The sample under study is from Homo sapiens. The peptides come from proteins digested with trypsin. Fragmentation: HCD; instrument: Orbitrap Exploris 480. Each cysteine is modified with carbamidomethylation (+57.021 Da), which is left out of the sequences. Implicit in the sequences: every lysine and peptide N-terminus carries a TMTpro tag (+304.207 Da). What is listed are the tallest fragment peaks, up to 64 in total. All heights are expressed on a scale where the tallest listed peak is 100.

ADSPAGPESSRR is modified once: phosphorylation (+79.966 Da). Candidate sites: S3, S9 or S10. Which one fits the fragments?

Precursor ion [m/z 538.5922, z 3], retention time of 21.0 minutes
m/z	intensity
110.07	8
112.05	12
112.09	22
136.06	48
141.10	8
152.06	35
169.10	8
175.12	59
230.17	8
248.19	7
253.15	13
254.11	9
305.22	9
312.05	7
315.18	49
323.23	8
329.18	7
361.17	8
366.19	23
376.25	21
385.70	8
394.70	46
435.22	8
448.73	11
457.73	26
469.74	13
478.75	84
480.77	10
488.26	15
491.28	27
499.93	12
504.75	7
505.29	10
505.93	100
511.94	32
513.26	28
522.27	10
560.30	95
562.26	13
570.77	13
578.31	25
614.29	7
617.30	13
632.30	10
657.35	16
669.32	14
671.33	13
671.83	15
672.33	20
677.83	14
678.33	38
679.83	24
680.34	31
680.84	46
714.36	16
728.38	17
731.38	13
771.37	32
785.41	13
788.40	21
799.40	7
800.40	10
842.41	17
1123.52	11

The modified residue is S3: ADS[Phospho]PAGPESSRR. y6(2+) at 366.19, y7(2+) at 394.70 and y9(2+) at 478.75 can be matched with the modification on S3, but not with it on S9. Evidence: y6(2+) at 366.19, y7(2+) at 394.70 and y9(2+) at 478.75. Fits S3. Does not fit S10.

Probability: 99%
Explained peaks: 112.09 = imm. R-NH3 | 141.10 = int. PA-CO | 169.10 = int. PA | 175.12 = y1 | 253.15 = y4(2+) | 305.22 = tag ion | 366.19 = y6(2+) | 376.25 = b1 | 385.70 = y7-H2O(2+) | 394.70 = y7(2+) | 469.74 = y9-H2O(2+) | 478.75 = y9(2+) | 488.26 = y4-NH3 | 491.28 = b2 | 505.29 = y4 | 505.93 = precursor-H3PO4(3+) | 513.26 = y10-H3PO4(2+) | 560.30 = b3-H3PO4 | 570.77 = y11-H3PO4(2+) | 617.30 = y5-NH3 | 657.35 = b4-H3PO4 | 671.33 = b11-H3PO4(2+) | 714.36 = y6-NH3 | 728.38 = b5-H3PO4 | 731.38 = y6 | 771.37 = y7-NH3 | 785.41 = b6-H3PO4 | 788.40 = y7 | 842.41 = y8-NH3